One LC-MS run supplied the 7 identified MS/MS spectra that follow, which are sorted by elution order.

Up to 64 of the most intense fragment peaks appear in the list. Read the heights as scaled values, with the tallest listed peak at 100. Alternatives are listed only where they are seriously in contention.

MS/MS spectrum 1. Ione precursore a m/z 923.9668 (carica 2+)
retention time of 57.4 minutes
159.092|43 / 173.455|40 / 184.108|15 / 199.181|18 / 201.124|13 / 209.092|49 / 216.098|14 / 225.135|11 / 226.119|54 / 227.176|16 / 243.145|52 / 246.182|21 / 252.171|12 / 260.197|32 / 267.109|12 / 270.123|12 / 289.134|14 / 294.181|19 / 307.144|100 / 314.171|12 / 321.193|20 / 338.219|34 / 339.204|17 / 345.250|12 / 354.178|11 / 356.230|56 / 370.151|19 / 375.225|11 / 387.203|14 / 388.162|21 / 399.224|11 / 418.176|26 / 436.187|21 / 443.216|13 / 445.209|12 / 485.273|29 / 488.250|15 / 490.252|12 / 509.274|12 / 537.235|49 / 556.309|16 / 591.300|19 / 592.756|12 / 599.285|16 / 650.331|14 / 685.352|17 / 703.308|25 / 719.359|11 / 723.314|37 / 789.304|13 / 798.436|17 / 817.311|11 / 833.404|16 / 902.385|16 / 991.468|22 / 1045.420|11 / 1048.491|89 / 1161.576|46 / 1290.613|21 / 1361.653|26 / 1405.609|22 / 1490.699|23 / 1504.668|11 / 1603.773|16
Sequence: NKLEAEIGGTNQTDDIK at M+1
Est. probability: 0.99
Modified residues: none
Theoretical neutral mass: 1844.9116 Da
Matched intensity: 46%
Source protein: CBS domain protein (HMPREF0397_1783, D5REZ8)
Fragment annotation: 1048.49 = y10+; 356.23 = b3+; 226.12 = b2-NH3+; 243.15 = b2+; 1161.58 = y11+; 338.22 = b3-H2O+; 260.20 = y2+; 485.27 = b4+; 1361.65 = y13+; 1490.70 = y14+; 991.47 = y9+; 1290.61 = y12+; 591.30 = y5+; 339.20 = b3-NH3+; 685.35 = b6+; 798.44 = b7+; 833.40 = y7+; 556.31 = b5+; 1603.77 = y15+; 216.10 = internal TN; 443.22 = internal LEAE; 490.25 = y4+; 314.17 = internal LEA; 719.36 = y6+; 375.23 = y3+; 225.14 = b2-H2O+

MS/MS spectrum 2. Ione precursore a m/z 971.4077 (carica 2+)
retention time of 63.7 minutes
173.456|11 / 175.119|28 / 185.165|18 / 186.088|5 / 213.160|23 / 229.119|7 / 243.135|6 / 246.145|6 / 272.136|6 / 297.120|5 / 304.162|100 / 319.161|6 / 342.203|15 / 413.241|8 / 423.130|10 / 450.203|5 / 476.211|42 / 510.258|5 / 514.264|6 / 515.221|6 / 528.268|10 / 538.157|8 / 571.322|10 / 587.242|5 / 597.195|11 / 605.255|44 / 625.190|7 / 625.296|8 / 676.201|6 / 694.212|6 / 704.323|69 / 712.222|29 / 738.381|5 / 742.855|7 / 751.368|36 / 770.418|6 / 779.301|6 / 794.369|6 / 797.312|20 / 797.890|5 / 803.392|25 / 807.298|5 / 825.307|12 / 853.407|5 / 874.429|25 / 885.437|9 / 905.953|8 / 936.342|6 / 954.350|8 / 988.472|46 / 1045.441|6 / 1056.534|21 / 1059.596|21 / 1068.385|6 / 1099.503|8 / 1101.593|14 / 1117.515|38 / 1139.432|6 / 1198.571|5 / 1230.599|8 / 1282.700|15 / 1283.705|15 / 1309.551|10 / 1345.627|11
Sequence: SSDC[Trioxidation]RDLENAVVEGDER
Est. probability: 0.85
Modified residues: trioxidation on C4
Theoretical neutral mass: 1940.8018 Da
Matched intensity: 68%
Source protein: Acetate kinase (ackA, Q8RED7)
Fragment annotation: 304.16 = y2+; 704.32 = y6+; 988.47 = y9+; 605.26 = y5+; 476.21 = y4+; 1117.52 = y10+; 751.37 = y13++; 712.22 = b6+; 175.12 = y1+; 803.39 = y7+; 874.43 = y8+; 797.31 = a7+; 825.31 = b7+; 1345.63 = y12+; 597.20 = b5+; 423.13 = internal DC[Trioxidation]R; 954.35 = b8+; 1099.50 = y10-H2O+; 538.16 = internal DC[Trioxidation]RD; 1230.60 = y11+; 742.86 = y13-NH3++; 229.12 = internal DL; 272.14 = internal RD; 694.21 = b6-H2O+; 514.26 = internal RDLE; 936.34 = b8-H2O+; 1139.43 = b10+; 243.14 = internal LE; 1068.39 = b9+; 186.09 = internal NA; 587.24 = y5-H2O+; 807.30 = b7-H2O+

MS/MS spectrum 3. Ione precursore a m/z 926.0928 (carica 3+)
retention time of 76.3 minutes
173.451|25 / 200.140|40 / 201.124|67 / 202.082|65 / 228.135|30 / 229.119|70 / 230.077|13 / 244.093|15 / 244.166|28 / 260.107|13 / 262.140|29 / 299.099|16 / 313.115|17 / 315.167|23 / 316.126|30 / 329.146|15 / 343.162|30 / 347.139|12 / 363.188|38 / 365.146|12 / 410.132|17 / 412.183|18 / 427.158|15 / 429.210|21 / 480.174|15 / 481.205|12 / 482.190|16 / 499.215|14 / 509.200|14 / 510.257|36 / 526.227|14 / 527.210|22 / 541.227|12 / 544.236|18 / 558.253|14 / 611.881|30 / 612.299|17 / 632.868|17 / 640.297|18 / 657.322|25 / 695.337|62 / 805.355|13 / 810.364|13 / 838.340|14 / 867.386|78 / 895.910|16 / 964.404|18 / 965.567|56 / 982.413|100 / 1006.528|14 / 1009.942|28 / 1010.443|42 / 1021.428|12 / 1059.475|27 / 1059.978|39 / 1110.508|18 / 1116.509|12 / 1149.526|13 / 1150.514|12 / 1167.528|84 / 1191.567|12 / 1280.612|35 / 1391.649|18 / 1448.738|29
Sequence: VENSNIVGGDYSMQIGKN[Deamidated]GDGQFTDK at M+2
Est. probability: 0.90
Modified residues: deamidation on N18
Theoretical neutral mass: 2773.2501 Da
Matched intensity: 72%
Source protein: OmpA family protein (HMPREF0397_0908, D5RCH3)
Fragment annotation: 982.41 = y9+; 1167.53 = y11+; 867.39 = y8+; 229.12 = b2+; 201.12 = a2+; 202.08 = internal NS; 695.34 = y6+; 1010.44 = y19++ iso1; 200.14 = internal NI-CO; 1059.98 = b21-H2O++; 363.19 = y3+; 510.26 = y4+; 1280.61 = y12+; 316.13 = internal NSN; 343.16 = b3+; 228.14 = internal NI; 262.14 = y2+; 1009.94 = y19++; 1059.48 = y20++; 657.32 = b6+; 315.17 = a3+; 527.21 = b5-NH3+; 429.21 = internal NSNI; 544.24 = b5+; 412.18 = b4-H2O+; 640.30 = b6-NH3+; 964.40 = y9-H2O+; 1391.65 = y13-NH3+; 1110.51 = y10+; 244.09 = internal EN; 329.15 = internal VGGD; 526.23 = b5-H2O+; 230.08 = internal GGD; 810.36 = y7+; 260.11 = internal MQ; 1149.53 = y11-H2O+; 347.14 = internal SMQ

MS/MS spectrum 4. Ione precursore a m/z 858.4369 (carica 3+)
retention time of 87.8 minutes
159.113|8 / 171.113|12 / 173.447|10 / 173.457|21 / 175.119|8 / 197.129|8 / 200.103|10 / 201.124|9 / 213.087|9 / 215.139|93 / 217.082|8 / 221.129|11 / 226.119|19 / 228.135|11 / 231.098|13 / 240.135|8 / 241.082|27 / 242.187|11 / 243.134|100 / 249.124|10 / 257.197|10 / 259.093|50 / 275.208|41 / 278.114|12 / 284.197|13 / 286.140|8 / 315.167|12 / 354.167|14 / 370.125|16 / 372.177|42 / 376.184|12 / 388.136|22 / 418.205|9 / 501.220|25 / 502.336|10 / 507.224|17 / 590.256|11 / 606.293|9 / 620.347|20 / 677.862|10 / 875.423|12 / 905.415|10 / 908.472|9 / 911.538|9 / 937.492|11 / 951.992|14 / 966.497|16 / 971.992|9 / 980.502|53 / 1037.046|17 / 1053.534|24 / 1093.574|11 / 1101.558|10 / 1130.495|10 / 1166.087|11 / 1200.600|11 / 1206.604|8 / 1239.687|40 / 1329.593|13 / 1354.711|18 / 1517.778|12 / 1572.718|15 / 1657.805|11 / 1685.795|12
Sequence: IEEELGSVAQYN[Deamidated]GRDVFYNIKK
Est. probability: 0.99
Modified residues: deamidation on N12
Theoretical neutral mass: 2572.2809 Da
Matched intensity: 67%
Source protein: Enolase (eno, Q8RI55)
Fragment annotation: 243.13 = b2+; 215.14 = a2+; 980.50 = y17++; 259.09 = internal EE; 372.18 = b3+; 275.21 = y2+; 1239.69 = y10+; 241.08 = internal EE-H2O; 501.22 = b4+; 388.14 = internal EEE; 620.35 = y10++; 1354.71 = y11+; 1037.05 = y18++; 370.13 = internal EEE-H2O; 354.17 = b3-H2O+; 951.99 = y16++; 231.10 = internal EE-CO; 278.11 = internal YN; 171.11 = internal LG; 315.17 = internal GSVA; 1517.78 = y12+; 228.14 = internal NI; 1166.09 = y20++; 242.19 = internal IK; 502.34 = y4+; 677.86 = y11++; 200.10 = internal AQ; 1101.56 = y19++; 257.20 = y2-H2O+; 971.99 = y17-NH3++; 911.54 = y7+; 908.47 = y15++

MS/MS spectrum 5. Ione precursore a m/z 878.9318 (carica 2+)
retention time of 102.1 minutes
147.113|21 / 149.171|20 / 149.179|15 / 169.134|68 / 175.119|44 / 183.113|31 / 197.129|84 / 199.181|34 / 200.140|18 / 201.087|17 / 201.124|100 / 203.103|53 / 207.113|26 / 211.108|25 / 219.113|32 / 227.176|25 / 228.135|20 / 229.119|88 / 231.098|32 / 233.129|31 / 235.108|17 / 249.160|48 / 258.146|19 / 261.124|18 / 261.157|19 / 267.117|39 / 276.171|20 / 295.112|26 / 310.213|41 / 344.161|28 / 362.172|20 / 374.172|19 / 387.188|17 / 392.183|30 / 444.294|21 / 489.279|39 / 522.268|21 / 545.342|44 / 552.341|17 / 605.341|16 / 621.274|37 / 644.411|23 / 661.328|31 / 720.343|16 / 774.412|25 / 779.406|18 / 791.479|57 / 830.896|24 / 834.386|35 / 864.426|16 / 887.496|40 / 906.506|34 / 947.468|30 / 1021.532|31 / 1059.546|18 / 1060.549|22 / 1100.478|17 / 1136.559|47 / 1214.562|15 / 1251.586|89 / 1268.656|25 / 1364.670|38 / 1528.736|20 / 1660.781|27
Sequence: EVYLDDDDFVTGIVR at M+1
Est. probability: 0.99
Modified residues: none
Theoretical neutral mass: 1754.8363 Da
Matched intensity: 36%
Source protein: MORN repeat protein (HMPREF0397_0361, D5RAX6)
Fragment annotation: 201.12 = a2+; 1251.59 = y11+; 229.12 = b2+; 791.48 = y7+; 1136.56 = y10+; 175.12 = y1+; 545.34 = y5+; 1364.67 = y12+; 906.51 = y8+; 1021.53 = y9+; 392.18 = b3+; 211.11 = b2-H2O+; 644.41 = y6+; 444.29 = y4+; 362.17 = internal DFV; 374.17 = b3-H2O+; 258.15 = internal VTG

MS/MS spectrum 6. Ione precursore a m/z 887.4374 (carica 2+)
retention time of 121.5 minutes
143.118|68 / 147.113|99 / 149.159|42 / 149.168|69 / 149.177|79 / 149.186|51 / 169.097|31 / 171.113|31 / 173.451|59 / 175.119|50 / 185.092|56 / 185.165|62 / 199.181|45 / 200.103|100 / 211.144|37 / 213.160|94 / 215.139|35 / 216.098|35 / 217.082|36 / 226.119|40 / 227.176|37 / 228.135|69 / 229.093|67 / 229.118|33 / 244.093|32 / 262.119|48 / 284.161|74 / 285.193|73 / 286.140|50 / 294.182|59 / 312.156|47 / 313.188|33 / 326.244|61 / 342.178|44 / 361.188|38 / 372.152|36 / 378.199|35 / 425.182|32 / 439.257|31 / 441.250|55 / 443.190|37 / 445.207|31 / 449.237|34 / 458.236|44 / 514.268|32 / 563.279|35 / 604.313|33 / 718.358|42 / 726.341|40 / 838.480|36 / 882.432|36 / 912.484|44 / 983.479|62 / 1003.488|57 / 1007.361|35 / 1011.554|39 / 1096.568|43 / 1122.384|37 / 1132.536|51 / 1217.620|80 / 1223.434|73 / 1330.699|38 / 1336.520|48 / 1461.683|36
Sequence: AAGIDTIEGEVNYFFK
Est. probability: 0.99
Modified residues: none
Theoretical neutral mass: 1772.8621 Da
Matched intensity: 20%
Source protein: 4-phosphoerythronate dehydrogenase (pdxB, D5RE86)
Fragment annotation: 200.10 = b3+; 147.11 = y1+; 285.19 = a4+; 294.18 = y2+; 1003.49 = y8+; 441.25 = y3+; 1132.54 = y9+; 718.36 = y5+; 1461.68 = y12+; 313.19 = b4+; 604.31 = y4+

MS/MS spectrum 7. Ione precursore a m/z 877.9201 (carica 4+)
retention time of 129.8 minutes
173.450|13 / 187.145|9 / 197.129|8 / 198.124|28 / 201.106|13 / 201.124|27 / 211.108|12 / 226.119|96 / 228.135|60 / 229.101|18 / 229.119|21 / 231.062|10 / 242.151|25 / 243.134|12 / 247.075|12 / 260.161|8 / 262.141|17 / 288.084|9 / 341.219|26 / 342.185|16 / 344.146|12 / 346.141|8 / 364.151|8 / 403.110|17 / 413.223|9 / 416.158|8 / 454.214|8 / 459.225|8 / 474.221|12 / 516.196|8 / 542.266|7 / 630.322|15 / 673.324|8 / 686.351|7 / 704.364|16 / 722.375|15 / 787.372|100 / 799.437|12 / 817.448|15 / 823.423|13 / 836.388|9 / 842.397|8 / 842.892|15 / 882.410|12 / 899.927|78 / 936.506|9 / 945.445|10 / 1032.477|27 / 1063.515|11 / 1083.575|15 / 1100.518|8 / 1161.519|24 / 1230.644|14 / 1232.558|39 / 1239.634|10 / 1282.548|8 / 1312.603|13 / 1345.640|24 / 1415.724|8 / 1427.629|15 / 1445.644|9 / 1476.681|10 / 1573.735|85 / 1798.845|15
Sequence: VQIFDTLM[Oxidation]DLDDDGIPQPMLAESWERPDDK at M+3
Est. probability: 0.90
Modified residues: oxidation on M8
Theoretical neutral mass: 3504.6065 Da
Matched intensity: 78%
Source protein: ABC transporter, substrate-binding protein, family 5 (oppA3, D5RBV3)
Fragment annotation: 787.37 = y13++; 226.12 = internal PQ; 1573.74 = y13+; 899.93 = y15++; 228.14 = b2+; 1232.56 = y10+; 198.12 = internal PQ-CO; 1032.48 = y8+; 201.12 = internal DL-CO; 341.22 = b3+; 242.15 = internal QI; 1345.64 = y11+; 1161.52 = y9+; 229.12 = internal DL; 229.10 = y4-NH3++; 262.14 = y2+; 403.11 = internal DDDG; 704.36 = b6+; 342.19 = internal PML; 817.45 = b7+; 1798.85 = y15+; 842.89 = y14-NH3++; 630.32 = y5+; 474.22 = y4+; 211.11 = b2-NH3+; 344.15 = internal DLD; 799.44 = b7-H2O+; 945.45 = y7+; 231.06 = internal DD; 1476.68 = y12+; 288.08 = internal DDG; 413.22 = internal PMLA; 454.21 = internal PQPM; 842.40 = y14-H2O++; 673.32 = y11++; 364.15 = internal FDT; 346.14 = internal FDT-H2O; 686.35 = b6-H2O+; 542.27 = internal PMLAE

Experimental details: The sample under study is from Fusobacterium nucleatum subsp. nucleatum ATCC 23726. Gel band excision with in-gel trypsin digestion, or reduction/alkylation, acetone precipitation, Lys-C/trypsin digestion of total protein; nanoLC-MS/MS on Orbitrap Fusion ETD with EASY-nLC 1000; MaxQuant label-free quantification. Sample conditions: strain: ATCC 23726; material: cells; genome: NZ_CP028109.1. The protease here was trypsin. Acquired on Orbitrap Fusion with HCD.